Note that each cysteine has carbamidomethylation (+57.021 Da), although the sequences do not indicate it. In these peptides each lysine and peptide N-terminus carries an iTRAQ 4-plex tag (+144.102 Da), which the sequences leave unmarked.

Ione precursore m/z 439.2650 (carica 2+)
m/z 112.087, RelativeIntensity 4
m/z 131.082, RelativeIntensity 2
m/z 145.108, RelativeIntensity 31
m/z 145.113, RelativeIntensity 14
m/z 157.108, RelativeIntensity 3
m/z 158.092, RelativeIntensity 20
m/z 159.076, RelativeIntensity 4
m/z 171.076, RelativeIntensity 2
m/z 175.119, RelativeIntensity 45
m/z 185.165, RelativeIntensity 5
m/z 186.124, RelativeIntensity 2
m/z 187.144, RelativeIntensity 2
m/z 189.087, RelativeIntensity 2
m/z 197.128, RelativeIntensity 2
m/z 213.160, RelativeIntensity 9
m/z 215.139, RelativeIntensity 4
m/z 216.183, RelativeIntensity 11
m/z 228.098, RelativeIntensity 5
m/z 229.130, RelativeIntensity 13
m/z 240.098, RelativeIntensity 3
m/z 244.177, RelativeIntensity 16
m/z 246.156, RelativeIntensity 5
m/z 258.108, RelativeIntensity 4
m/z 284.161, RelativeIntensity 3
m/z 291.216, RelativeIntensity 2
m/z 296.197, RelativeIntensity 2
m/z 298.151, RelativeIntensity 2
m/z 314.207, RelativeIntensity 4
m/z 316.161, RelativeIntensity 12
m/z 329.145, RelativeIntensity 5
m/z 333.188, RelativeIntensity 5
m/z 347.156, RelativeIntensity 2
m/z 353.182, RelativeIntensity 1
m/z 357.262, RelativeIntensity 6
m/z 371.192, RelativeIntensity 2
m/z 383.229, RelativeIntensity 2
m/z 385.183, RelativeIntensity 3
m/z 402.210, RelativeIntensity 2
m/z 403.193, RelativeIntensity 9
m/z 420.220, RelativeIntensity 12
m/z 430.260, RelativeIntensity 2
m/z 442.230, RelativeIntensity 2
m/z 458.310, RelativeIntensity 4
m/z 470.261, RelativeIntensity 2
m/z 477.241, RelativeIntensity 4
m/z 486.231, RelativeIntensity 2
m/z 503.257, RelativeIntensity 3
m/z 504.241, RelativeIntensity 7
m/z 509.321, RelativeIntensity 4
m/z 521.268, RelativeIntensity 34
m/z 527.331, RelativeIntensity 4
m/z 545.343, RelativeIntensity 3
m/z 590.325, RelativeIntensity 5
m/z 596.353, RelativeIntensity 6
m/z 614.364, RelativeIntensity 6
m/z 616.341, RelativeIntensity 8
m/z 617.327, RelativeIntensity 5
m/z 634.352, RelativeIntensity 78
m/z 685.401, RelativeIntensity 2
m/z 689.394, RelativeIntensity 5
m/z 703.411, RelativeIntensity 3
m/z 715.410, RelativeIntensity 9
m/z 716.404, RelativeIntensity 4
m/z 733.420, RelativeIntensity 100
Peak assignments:
* 175.119 = y1 +R
* 333.188 = y3 +SA
* 420.220 = y4 +S
* 246.156 = b1 +T
* 458.310 = b3 +VL
* 545.343 = b4 +S
* 703.411 = b6 +SA
* 157.108 = y1-H2O
* 158.092 = y1-NH3
* 229.130 = y2-NH3
* 316.161 = y3-NH3
* 402.210 = y4-H2O
* 403.193 = y4-NH3
* 527.331 = b4-H2O
* 614.364 = b5-H2O
* 685.401 = b6-H2O
* 430.260 = prec-H2O++
* 112.087 = immonium R-NH3
* 145.108 = intact tag
Sequences that fit:
1) TVLSSAR | 80%
Observed mass: 876.515 Da

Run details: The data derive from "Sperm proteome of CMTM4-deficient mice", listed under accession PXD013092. The material is from Mus musculus. Experimental condition: material: sperm; itraq mix: Cmtm4 knockout and wild type. Proteolytic enzyme: trypsin. Acquisition was done on Q Exactive.